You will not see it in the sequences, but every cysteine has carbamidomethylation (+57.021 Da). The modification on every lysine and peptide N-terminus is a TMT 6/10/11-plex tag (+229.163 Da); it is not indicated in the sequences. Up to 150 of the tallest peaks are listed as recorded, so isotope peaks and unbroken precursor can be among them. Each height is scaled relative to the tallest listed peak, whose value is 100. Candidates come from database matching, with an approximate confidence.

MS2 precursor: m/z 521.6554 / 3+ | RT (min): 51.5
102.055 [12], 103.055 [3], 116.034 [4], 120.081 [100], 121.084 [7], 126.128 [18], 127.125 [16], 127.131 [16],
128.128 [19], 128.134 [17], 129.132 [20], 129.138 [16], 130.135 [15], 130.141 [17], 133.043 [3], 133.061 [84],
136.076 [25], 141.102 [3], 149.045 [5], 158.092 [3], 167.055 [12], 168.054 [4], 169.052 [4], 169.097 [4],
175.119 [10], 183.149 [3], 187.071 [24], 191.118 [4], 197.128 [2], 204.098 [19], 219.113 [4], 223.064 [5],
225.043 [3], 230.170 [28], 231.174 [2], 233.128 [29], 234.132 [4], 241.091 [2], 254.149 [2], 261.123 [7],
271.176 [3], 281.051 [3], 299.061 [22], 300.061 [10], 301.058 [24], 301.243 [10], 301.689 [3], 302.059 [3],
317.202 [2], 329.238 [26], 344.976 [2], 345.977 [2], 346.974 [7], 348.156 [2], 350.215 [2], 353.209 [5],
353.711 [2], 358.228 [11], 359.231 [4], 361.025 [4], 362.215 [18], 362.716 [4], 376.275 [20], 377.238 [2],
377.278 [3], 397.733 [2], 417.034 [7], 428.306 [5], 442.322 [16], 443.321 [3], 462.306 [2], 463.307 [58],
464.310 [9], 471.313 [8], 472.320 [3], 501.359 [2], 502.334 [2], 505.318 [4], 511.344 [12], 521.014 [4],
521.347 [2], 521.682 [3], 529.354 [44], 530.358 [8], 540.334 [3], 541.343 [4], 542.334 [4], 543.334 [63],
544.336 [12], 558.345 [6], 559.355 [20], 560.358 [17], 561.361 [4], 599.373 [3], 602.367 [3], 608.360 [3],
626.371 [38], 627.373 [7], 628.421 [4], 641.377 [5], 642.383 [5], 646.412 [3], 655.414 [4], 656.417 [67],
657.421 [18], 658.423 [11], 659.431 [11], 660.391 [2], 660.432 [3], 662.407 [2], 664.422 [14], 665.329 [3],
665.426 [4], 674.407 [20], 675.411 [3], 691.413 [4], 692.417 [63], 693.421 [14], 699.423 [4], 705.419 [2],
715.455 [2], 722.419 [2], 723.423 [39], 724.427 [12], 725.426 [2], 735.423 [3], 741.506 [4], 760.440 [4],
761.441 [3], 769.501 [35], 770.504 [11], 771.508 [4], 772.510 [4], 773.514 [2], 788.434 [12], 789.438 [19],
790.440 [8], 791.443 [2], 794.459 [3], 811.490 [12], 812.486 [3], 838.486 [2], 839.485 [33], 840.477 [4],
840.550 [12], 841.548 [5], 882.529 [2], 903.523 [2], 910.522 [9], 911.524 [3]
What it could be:
1. VVDLLAPYSK | 99%
Calculated mass: 1561.9485 Da; Precursor error: -2.7 ppm; Explained intensity: 42%; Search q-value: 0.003; Source protein: ATP synthase subunit beta (ATPase, A0AAF0Z413); Protein positions: 186-195; Order not shown by the fragments: none
Fragment matches:
| m/z | ion |
|---|---|
| 126.128 | reporter |
| 127.125 | reporter |
| 127.131 | reporter |
| 128.128 | reporter |
| 128.134 | reporter |
| 129.132 | reporter |
| 129.138 | reporter |
| 130.135 | reporter |
| 130.141 | reporter |
| 136.076 | imm(Y) |
| 230.170 | cleaved tag |
| 231.174 | cleaved tag 13C |
| 301.243 | a1+ |
| 329.238 | b1+ |
| 348.156 | PYS internal |
| 353.209 | y4-H2O++ |
| 353.711 | y4-H2O++ 13C |
| 362.215 | y4++ |
| 362.716 | y4++ 13C |
| 376.275 | y1+ |
| 377.278 | y1+ 13C |
| 397.733 | y5++ |
| 428.306 | b2+ |
| 463.307 | y2+ |
| 464.310 | y2+ 13C |
| 543.334 | b3+ |
| 544.336 | b3+ 13C |
| 608.360 | y3-H2O+ |
| 626.371 | y3+ |
| 627.373 | y3+ 13C |
| 628.421 | a4+ |
| 656.417 | b4+ |
| 657.421 | b4+ 13C |
| 658.423 | b4+ 13C2 |
| 705.419 | y4-H2O+ |
| 723.423 | y4+ |
| 724.427 | y4+ 13C |
| 725.426 | y4+ 13C2 |
| 741.506 | a5+ |
| 769.501 | b5+ |
| 770.504 | b5+ 13C |
| 771.508 | b5+ 13C2 |
| 772.510 | b5+ 13C3 |
| 794.459 | y5+ |

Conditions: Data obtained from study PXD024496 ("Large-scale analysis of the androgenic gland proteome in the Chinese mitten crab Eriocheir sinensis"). Organism of origin: Eriocheir sinensis. Experimental condition: material: androgenic gland. Digestion was done with trypsin. Mass spectrometer: Q Exactive HF. Fragmentation method: HCD.